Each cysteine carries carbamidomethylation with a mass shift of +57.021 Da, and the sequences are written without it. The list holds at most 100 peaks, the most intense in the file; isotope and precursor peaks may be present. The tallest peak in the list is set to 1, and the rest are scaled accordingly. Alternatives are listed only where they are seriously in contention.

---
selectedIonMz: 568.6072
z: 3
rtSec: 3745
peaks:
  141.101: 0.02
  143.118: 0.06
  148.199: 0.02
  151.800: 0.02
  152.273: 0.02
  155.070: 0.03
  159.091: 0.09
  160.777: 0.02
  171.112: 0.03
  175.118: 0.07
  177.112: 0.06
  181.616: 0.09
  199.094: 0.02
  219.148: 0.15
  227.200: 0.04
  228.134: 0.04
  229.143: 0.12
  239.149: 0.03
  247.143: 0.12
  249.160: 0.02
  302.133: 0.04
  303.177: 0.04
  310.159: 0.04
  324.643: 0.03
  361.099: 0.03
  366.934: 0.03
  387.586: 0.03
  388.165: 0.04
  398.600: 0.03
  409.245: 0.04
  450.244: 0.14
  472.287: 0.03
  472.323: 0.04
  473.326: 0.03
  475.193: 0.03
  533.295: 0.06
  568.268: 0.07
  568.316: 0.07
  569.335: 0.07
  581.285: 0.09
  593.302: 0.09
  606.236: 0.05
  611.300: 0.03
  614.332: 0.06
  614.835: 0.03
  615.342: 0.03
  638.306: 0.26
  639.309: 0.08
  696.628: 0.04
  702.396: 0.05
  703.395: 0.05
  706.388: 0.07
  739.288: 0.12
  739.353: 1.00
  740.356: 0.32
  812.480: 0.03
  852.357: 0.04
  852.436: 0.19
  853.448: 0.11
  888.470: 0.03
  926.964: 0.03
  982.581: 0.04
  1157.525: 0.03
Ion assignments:
| m/z | ion |
|---|---|
| 175.118 | y1 |
| 219.148 | a2 |
| 228.134 | int. NL |
| 247.143 | b2 |
| 303.177 | y2 |
| 388.165 | int. CNL |
| 450.244 | y3 |
| 475.193 | int. SCNL |
| 581.285 | y4 |
| 611.300 | y10-18^2 |
| 638.306 | y5 |
| 639.309 | y5 13C |
| 739.288 | b6 |
| 739.353 | y6 |
| 740.356 | y6 13C |
| 852.436 | y7 |
Candidate sequences:
- VFMSCNLITGMFQR - 99%
Elemental formula: C74H118N20O20S3
Theoretical neutral mass: 1702.7993 Da
Precursor mass error: +0.3 ppm
Explained intensity: 56%
Measured neutral mass: 1702.800 Da
Order taken from the database: V1-F2, M3-N6

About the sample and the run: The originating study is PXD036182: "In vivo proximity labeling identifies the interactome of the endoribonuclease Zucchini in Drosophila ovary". The analysed material came from Drosophila melanogaster. TurboID proximity labeling in Drosophila ovaries was used to map the proximal proteome of the piRNA biogenesis endoribonuclease Zucchini (Zuc). Biotinylated peptides from ovaries expressing Zuc-TurboID were compared with a control TurboID construct, here a nuclear export signal (NES) TurboID. Sample conditions: material: ovary; extract: streptavidin-enriched biotinylated peptides. Digest: trypsin. The peptide ions were fragmented by HCD; the mass spectrometer was Orbitrap Eclipse.